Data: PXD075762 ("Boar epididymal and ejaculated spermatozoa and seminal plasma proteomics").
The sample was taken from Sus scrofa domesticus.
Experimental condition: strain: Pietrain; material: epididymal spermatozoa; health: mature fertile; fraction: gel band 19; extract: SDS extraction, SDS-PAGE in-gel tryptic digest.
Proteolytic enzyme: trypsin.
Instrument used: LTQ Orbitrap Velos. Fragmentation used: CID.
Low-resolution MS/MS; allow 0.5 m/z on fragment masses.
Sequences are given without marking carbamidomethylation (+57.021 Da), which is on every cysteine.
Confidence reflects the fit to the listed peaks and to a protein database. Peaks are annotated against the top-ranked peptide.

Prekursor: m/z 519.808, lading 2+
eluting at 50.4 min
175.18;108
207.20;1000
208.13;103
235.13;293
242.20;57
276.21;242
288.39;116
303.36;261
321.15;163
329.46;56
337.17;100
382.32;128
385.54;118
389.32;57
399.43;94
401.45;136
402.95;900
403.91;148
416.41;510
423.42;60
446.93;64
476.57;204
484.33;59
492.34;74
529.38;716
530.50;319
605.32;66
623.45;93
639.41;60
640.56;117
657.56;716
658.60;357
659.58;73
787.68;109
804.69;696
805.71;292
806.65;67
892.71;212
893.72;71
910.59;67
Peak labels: y_2 +RK = 303.36 | y_3 +L = 416.41 | y_4 +L = 529.38 | y_5 +Q = 657.56 | y_5++ = 329.46 | y_6 +F = 804.69 | y_6++ = 402.95 | y_7++ +F = 476.57 | b_2 +SF = 235.13 | b_3 +F = 382.32 | b_5 +QL = 623.45 | b_7 +LR = 892.71 | b_7++ = 446.93 | y_3-NH3 = 399.43 | y_5-NH3 = 640.56 | y_6-NH3 = 787.68 | b_4-H2O = 492.34 | b_5-H2O = 605.32 | a_2 = 207.20 | y_4 13C = 530.50 | y_5 13C = 658.60 | y_6 13C = 805.71 | b_7 13C = 893.72
Putative peptide: SFFQLLRK, 99%
PTMs: none
Molecular formula: C50H79N13O11
Calculated monoisotopic mass: 1037.6022 Da
Share of listed intensity explained: 81%
Backbone bonds with an ion: 7 of 7
Measured neutral mass: 1037.601 Da